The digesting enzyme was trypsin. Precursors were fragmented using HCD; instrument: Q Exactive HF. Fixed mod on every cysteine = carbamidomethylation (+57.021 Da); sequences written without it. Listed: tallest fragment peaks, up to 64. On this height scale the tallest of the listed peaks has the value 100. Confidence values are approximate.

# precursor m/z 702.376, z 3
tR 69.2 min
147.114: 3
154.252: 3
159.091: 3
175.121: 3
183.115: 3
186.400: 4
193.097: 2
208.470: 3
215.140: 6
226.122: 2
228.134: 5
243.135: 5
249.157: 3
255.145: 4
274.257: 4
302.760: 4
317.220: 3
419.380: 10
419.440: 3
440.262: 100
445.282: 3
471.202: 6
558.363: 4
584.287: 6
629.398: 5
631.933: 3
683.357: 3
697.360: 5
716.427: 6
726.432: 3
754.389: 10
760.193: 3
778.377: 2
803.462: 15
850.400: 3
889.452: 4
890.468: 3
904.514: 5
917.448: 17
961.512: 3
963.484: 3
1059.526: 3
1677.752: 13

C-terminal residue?
Lysine [K].

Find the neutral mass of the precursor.
The neutral mass is 2104.106 Da, from (m/z − 1.00728) × 3.

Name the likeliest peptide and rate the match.
AFHDLIGYINGTSSAIQGIK, probability 0.99

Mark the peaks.
  147.114 y1
  317.220 y3
  445.282 y4
  471.202 b4
  558.363 y5
  584.287 b5
  629.398 y6
  697.360 b6
  716.427 y7
  754.389 b7
  803.462 y8
  904.514 y9
  917.448 b8
  961.512 y10

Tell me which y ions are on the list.
y1, y3, y4, y5, y6, y7, y8, y9 and y10.

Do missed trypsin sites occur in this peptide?
None.

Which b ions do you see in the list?
b4, b5, b6, b7 and b8.